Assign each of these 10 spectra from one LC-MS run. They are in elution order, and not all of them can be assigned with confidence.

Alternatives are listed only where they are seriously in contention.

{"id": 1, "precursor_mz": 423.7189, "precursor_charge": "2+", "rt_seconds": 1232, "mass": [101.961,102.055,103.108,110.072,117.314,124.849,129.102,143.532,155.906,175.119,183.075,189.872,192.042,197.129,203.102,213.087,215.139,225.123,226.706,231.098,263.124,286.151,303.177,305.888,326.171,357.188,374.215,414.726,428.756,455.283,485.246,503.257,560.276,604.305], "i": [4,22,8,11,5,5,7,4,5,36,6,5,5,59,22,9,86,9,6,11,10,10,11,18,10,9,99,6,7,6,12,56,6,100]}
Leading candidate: ELTEAQR (99%)
Assignments: 604.305 -> y5; 374.215 -> y3; 215.139 -> a2; 503.257 -> y4; 175.119 -> y1; 203.102 -> internal-TE-28; 102.055 -> a1; 485.246 -> y4-18; 231.098 -> internal-TE; 303.177 -> y2; 326.171 -> b3-18; 286.151 -> y2-17; 357.188 -> y3-17; 213.087 -> internal-TE-18; 225.123 -> b2-18

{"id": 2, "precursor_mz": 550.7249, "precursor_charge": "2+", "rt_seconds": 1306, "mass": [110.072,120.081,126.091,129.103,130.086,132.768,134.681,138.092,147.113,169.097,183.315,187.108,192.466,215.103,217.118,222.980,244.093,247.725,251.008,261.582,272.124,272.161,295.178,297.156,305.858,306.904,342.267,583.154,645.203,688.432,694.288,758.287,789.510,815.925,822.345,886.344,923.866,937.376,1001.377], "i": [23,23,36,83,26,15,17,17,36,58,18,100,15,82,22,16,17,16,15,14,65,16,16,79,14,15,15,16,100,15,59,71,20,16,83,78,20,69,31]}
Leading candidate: VDGALC[+119.0041]M[+15.9949]EK (40%); alternatively another sequence or form (60%)
Assignments: 187.108 -> a2; 645.203 -> y4; 129.103 -> y1-18; 822.345 -> y7-64; 215.103 -> b2; 886.344 -> y7; 758.287 -> y5; 937.376 -> y8-64; 272.124 -> b3; 694.288 -> y5-64; 147.113 -> y1; 1001.377 -> y8; 130.086 -> y1-17; 244.093 -> internal-DGA

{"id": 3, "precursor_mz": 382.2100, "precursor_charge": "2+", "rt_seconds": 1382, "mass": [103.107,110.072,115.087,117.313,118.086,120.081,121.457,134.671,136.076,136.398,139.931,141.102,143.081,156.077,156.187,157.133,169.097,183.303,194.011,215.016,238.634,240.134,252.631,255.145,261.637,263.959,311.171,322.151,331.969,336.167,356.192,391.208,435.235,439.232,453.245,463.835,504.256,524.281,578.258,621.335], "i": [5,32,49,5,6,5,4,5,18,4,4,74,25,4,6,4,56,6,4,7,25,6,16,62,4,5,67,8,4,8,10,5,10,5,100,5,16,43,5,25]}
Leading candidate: AAPAPTHV (99%)
Assignments: 453.245 -> y4; 141.102 -> internal-AP-28; 311.171 -> b4; 255.145 -> y2; 169.097 -> internal-AP; 115.087 -> a2; 524.281 -> y5; 110.072 -> imm(H); 143.081 -> b2; 621.335 -> y6; 504.256 -> internal-PAPTH; 356.192 -> y3; 435.235 -> y4-18; 336.167 -> internal-PTH; 118.086 -> y1; 240.134 -> b3

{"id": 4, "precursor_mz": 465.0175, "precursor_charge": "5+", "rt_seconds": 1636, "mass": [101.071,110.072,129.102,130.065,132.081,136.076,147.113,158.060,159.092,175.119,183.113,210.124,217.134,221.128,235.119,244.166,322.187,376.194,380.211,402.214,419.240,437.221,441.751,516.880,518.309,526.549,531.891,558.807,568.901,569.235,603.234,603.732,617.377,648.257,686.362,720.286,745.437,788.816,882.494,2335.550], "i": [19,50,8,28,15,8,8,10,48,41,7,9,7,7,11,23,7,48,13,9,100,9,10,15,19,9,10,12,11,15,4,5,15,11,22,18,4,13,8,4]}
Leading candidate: W[+15.9949]CGGSRSGSCAHPHHQVVPFR (25%); alternatively WCGGSRSGSCAH[+15.9949]PHHQVVPFR (10%); alternatively another sequence or form (65%)
Assignments (best match): 419.240 -> y3; 110.072 -> imm(H); 159.092 -> imm(W); 175.119 -> y1; 101.071 -> imm(Q); 518.309 -> y4; 720.286 -> b14^2; 617.377 -> y5; 569.235 -> b16^3 isotope; 788.816 -> b15^2; 558.807 -> y9^2; 568.901 -> b16^3; 235.119 -> internal-HP; 441.751 -> y7^2; 210.124 -> y3^2; 402.214 -> y3-17; 882.494 -> y7; 322.187 -> y2; 603.732 -> b12^2 isotope; 745.437 -> y6; 603.234 -> b12^2

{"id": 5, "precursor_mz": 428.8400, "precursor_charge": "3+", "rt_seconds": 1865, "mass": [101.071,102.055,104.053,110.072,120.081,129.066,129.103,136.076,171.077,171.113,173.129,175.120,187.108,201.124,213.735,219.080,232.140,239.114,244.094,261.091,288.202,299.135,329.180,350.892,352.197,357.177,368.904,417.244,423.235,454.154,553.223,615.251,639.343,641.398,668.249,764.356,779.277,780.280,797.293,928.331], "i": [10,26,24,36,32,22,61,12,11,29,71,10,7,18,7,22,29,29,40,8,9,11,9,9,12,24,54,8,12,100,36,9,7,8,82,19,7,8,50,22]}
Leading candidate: LGADMEDVC[+119.0041]GR (40%); alternatively another sequence or form (60%)
Assignments: 454.154 -> y3; 668.249 -> y5; 797.293 -> y6; 244.094 -> internal-GAD; 553.223 -> y4; 171.113 -> b2; 232.140 -> y2; 102.055 -> imm(E); 357.177 -> b4; 104.053 -> imm(M); 928.331 -> y7; 129.066 -> internal-GA; 101.071 -> internal-GA-28; 175.120 -> y1; 329.180 -> a4; 261.091 -> internal-ME; 779.277 -> y6-18

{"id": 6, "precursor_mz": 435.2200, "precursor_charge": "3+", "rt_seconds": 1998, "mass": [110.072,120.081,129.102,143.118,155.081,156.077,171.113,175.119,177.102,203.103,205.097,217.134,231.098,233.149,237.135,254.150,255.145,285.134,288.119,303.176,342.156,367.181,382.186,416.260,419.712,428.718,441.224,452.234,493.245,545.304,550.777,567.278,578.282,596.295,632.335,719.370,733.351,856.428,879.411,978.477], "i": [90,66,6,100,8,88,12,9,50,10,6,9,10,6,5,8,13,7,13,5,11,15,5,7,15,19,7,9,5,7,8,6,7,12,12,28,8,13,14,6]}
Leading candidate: GLTEGLHGFHVH (99%)
Assignments: 143.118 -> a2; 110.072 -> imm(H); 156.077 -> y1; 120.081 -> imm(F); 177.102 -> internal-GF-28; 367.181 -> y6^2; 288.119 -> internal-TEG; 255.145 -> y2; 596.295 -> y5; 171.113 -> b2; 342.156 -> internal-HGF; 231.098 -> internal-TE; 203.103 -> internal-TE-28; 452.234 -> y8^2; 254.150 -> b3-18; 733.351 -> y6; 441.224 -> internal-GFHV; 285.134 -> internal-FH; 567.278 -> y10^2; 205.097 -> internal-GF; 237.135 -> y2-18

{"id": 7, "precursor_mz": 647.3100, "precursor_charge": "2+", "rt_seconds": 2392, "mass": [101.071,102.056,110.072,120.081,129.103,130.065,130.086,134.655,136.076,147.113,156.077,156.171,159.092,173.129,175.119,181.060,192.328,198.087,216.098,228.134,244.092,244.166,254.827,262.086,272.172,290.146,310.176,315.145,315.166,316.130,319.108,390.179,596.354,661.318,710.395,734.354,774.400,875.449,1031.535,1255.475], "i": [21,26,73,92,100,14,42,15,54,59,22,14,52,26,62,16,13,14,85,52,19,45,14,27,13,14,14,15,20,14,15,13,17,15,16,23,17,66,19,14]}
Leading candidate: M[Oxidation]NGVTLDLEER at M+1 (99%)
Assignments: 875.449 -> y7; 175.119 -> y1; 262.086 -> b2; 102.056 -> imm(E); 1031.535 -> y9; 774.400 -> y6; 661.318 -> y5; 319.108 -> b3; 198.087 -> b2-64

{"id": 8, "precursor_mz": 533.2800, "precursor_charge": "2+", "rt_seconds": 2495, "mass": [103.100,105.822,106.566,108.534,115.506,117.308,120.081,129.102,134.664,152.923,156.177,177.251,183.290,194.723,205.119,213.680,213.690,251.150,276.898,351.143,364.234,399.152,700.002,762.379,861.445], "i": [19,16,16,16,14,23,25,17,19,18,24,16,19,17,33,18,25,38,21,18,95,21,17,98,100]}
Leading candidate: LHLPADDVVS (75%); alternatively another sequence or form (25%)
Assignments: 861.445 -> b8; 762.379 -> b7; 364.234 -> b3; 251.150 -> b2; 205.119 -> y2; 399.152 -> internal-PADD

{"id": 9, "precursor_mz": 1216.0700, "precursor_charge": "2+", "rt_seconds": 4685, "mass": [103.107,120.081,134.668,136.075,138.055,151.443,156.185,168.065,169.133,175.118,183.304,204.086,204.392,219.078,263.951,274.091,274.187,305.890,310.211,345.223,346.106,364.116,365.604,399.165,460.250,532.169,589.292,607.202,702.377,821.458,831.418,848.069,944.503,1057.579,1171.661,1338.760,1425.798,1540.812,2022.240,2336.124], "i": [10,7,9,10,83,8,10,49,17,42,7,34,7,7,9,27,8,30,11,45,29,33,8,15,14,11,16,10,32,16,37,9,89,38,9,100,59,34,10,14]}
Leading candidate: DTM[Oxidation]ADGPWDSPALILELEDAVR at M+1 (99%)
Assignments: 1338.760 -> y12; 944.503 -> y8; 1425.798 -> y13; 345.223 -> y3; 175.118 -> y1; 1057.579 -> y9; 831.418 -> y7; 1540.812 -> y14; 364.116 -> b3; 702.377 -> y6; 346.106 -> b3-18; 589.292 -> y5; 399.165 -> internal-PWD; 460.250 -> y4; 532.169 -> b5-18; 607.202 -> b6; 274.187 -> y2; 219.078 -> internal-M[Oxidation]A

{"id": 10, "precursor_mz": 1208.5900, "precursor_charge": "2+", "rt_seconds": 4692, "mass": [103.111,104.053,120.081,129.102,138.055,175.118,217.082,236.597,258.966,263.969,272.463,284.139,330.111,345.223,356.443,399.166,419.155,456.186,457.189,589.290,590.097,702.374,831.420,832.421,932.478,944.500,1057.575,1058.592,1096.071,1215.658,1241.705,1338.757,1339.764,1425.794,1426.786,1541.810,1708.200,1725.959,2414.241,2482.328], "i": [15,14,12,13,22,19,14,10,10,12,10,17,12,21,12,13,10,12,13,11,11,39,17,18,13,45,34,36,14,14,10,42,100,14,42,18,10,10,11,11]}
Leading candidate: DTMADGPWDSPALILELEDAVR at M+2 (99%)
Assignments: 1339.764 -> y12 isotope; 944.500 -> y8; 1426.786 -> y13 isotope; 1338.757 -> y12; 702.374 -> y6; 1057.575 -> y9; 345.223 -> y3; 175.118 -> y1; 832.421 -> y7 isotope; 831.420 -> y7; 284.139 -> internal-PW; 104.053 -> imm(M); 1425.794 -> y13; 217.082 -> b2; 399.166 -> internal-PWD; 932.478 -> y17-17^2; 456.186 -> internal-DGPW; 330.111 -> b3-18; 589.290 -> y5; 1241.705 -> y11; 419.155 -> b4

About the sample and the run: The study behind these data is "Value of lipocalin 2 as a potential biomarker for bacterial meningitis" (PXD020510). The sample was sourced from Homo sapiens. Discovery proteomics of cerebrospinal fluid from adults with bacterial meningitis, tuberculous meningitis, encephalitis or non-CNS infections, to find protein biomarkers that identify the cause of CNS infection. Candidates (lipocalin 2) were then validated by ELISA in an independent cohort. Sample conditions: material: cerebrospinal fluid. The peptides result from digestion with trypsin. The mass spectrometer used for acquisition was Q Exactive HF.